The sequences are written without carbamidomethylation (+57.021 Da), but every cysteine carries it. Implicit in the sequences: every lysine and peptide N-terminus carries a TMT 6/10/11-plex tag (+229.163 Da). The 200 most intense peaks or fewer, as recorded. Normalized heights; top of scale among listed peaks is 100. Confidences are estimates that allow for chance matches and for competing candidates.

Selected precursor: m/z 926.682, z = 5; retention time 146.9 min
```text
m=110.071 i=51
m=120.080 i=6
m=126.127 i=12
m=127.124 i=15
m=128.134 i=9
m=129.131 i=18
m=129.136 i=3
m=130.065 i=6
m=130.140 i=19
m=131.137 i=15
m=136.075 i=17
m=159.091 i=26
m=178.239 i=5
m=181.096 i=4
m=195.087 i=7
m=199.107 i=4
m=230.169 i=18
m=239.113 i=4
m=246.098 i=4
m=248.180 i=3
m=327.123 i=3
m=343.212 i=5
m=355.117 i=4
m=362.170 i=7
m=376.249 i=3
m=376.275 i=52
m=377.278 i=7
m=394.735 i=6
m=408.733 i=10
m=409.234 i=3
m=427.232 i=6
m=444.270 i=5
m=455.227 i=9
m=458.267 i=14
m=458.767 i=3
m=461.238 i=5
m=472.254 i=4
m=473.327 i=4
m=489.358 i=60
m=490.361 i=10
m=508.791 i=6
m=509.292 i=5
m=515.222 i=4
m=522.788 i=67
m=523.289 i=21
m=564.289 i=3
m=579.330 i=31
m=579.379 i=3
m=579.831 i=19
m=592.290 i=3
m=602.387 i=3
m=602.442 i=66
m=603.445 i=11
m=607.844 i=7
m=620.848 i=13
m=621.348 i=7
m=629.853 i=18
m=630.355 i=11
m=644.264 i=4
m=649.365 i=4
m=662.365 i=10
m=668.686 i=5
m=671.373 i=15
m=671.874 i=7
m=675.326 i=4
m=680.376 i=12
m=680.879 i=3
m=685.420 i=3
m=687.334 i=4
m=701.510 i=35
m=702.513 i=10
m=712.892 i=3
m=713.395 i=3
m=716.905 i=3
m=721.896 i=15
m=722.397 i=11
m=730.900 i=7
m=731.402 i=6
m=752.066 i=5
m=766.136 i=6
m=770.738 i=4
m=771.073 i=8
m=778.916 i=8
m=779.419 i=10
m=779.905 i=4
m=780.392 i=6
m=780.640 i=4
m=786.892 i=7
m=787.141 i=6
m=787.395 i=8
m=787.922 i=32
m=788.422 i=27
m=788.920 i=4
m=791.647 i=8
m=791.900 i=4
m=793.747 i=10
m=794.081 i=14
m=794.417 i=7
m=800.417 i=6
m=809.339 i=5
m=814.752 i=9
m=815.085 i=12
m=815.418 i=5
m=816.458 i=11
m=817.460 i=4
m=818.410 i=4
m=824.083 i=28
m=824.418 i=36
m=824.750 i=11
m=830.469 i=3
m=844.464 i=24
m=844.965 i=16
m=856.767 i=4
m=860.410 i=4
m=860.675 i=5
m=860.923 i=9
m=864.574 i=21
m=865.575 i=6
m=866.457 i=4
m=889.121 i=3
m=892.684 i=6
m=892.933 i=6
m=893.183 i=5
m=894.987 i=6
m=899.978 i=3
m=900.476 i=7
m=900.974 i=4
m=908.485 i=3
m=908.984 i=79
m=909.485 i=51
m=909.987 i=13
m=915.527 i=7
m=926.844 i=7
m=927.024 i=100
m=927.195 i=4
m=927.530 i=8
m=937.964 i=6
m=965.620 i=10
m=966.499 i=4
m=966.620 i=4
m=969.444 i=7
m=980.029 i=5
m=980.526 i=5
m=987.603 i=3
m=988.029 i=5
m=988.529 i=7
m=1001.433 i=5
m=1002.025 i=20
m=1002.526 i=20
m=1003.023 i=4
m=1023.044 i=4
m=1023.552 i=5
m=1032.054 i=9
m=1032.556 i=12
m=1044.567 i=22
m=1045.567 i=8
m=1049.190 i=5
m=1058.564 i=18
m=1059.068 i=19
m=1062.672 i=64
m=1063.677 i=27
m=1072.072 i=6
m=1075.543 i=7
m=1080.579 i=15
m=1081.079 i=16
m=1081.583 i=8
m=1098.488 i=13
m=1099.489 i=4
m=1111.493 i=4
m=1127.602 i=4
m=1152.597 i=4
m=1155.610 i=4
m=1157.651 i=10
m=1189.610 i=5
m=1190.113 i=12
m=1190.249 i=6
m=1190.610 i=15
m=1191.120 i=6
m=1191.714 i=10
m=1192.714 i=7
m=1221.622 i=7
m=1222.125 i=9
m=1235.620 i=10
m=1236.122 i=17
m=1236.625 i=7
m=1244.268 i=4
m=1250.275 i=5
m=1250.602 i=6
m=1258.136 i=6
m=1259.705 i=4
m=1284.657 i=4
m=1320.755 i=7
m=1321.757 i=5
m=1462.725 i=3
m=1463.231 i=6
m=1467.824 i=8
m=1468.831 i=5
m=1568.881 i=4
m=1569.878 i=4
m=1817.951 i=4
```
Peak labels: 376.275 y1+ +K, 489.358 y2+ +L, 602.442 y3+ +L, 701.510 y4+ +V, 864.574 y5+ +Y, 965.620 y6+ +T, 1062.672 y7+ +P, 1191.714 y8+ +E, 1320.755 y9+ +E, 1467.824 y10+ +F, 1568.881 y11+ +T, 1032.054 y15++, 1080.579 y16++ +P, 685.420 b4+, 343.212 b4++, 816.458 b5+ +M, 408.733 b5++, 915.527 b6+ +V, 458.267 b6++, 1044.567 b7+ +E, 522.788 b7++, 1157.651 b8+ +L, 579.330 b8++, 629.853 b9++ +T, 680.376 b10++ +T, 730.900 b11++ +T, 787.922 b12++ +N, 844.464 b13++ +L, 908.984 b14++ +E, 1002.025 b15++ +W, 1058.564 b16++ +L, 1155.610 b18++ +HG, 770.738 b18+++, 1235.620 b19++ +C, 824.083 b19+++, 1462.725 b23++, 1023.044 y15-H2O++, 1072.072 y16-NH3++, 1463.231 y22-NH3++, 620.848 b9-H2O++, 671.373 b10-H2O++, 721.896 b11-H2O++, 778.916 b12-H2O++, 899.978 b14-H2O++, 900.476 b14-NH3++, 181.096 int PT-H2O, 195.087 int HG, 199.107 int PT, 239.113 int HT, 355.117 int HGC, 362.170 int PTY, 455.227 int PPPY, 461.238 int PTYV, 515.222 int HTFE, 592.290 int PPPYH, 110.071 Imm-H, 120.080 Imm-F, 136.075 Imm-Y, 159.091 Imm-W, 230.169 cleaved tag, 126.127 reporter, 127.124 reporter, 128.134 reporter, 129.131 reporter, 129.136 reporter, 130.140 reporter, 131.137 reporter, 377.278 y1+ isotope, 409.234 b5++ isotope, 458.767 b6++ isotope, 490.361 y2+ isotope, 523.289 b7++ isotope, 579.831 b8++ isotope, 603.445 y3+ isotope, 621.348 b9-H2O++ isotope, 630.355 b9++ isotope, 671.874 b10-H2O++ isotope, 680.879 b10++ isotope, 702.513 y4+ isotope, 722.397 b11-H2O++ isotope, 731.402 b11++ isotope, 771.073 b18+++ isotope, 779.419 b12-H2O++ isotope, 788.422 b12++ isotope, 788.920 b12++ 2nd isotope, 817.460 b5+ isotope, 824.418 b19+++ isotope, 824.750 b19+++ 2nd isotope, 844.965 b13++ isotope, 865.575 y5+ isotope, 900.974 b14-NH3++ isotope, 909.485 b14++ isotope, 909.987 b14++ 2nd isotope, 966.620 y6+ isotope, 1002.526 b15++ isotope, 1003.023 b15++ 2nd isotope, 1023.552 y15-H2O++ isotope, 1032.556 y15++ isotope, 1045.567 b7+ isotope, 1059.068 b16++ isotope, 1063.677 y7+ isotope, 1081.079 y16++ isotope, 1081.583 y16++ 2nd isotope, 1192.714 y8+ isotope, 1236.122 b19++ isotope, 1236.625 b19++ 2nd isotope, 1321.757 y9+ isotope, 1468.831 y10+ isotope, 1569.878 y11+ isotope
Leading candidate: REVAMVELTTTNLEWLHGCPPPYHTFEEPTYVLLK 0.99
Monoisotopic mass: 4628.3853 Da; Share of listed intensity explained: 73%; Backbone bonds with an ion: 28 of 34; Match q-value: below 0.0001; Order not shown by the fragments: R1-A4, H17-G18, P21-Y23

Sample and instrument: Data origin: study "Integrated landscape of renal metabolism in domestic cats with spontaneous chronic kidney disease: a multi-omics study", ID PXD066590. Sampled organism(s): Felis catus. Conditions of this sample: material: kidney cortex. Proteolysis was carried out with trypsin. MS instrument: Orbitrap Fusion Lumos.